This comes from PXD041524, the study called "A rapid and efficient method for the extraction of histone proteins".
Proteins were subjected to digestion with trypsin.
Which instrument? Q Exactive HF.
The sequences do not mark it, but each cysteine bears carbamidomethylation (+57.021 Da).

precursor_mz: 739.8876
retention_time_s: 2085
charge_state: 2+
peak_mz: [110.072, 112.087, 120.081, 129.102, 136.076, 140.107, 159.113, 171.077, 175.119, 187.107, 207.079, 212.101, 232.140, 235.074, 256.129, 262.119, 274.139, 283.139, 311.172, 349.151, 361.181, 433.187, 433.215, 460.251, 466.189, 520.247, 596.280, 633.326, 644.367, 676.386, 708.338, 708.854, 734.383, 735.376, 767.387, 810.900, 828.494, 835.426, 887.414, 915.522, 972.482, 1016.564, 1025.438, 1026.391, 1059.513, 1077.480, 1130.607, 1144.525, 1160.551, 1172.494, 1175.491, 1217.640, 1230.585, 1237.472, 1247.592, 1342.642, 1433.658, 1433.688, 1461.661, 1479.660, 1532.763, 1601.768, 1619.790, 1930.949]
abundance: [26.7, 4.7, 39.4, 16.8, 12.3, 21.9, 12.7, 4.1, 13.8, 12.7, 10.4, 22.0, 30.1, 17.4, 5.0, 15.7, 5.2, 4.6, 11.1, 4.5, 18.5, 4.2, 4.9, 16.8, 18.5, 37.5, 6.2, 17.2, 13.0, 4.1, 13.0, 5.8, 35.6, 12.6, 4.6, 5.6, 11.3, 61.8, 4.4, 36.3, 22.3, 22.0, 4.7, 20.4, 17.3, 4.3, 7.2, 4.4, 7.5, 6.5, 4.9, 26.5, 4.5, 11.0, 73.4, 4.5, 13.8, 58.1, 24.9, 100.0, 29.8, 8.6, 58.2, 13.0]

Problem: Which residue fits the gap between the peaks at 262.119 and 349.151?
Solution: The spacing of 87.032 matches serine (S), whose residue mass is 87.032.

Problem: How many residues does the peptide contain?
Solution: The peptide is 12 residues long.

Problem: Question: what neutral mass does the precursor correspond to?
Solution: 1477.761 Da. Working: subtract the proton mass 1.00728 from the m/z, then multiply by 2.

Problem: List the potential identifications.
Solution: FNSNTSK[Propionyl]K[Propionyl]VEGR
Estimated confidence: 0.90
Could also be: -

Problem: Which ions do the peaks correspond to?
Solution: 112.087 [imm(R-NH3)], 120.081 [imm(F)], 175.119 [y1], 232.140 [y2], 262.119 [b2], 349.151 [b3], 361.181 [y3], 460.251 [y4], 644.367 [y5], 828.494 [y6], 915.522 [y7], 1016.564 [y8], 1130.607 [y9], 1217.640 [y10], 1230.585 [b10-NH3]

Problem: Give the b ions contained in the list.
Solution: b2 and b3.

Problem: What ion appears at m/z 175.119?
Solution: m/z 175.119: y1, the last residue (R), charge 1+.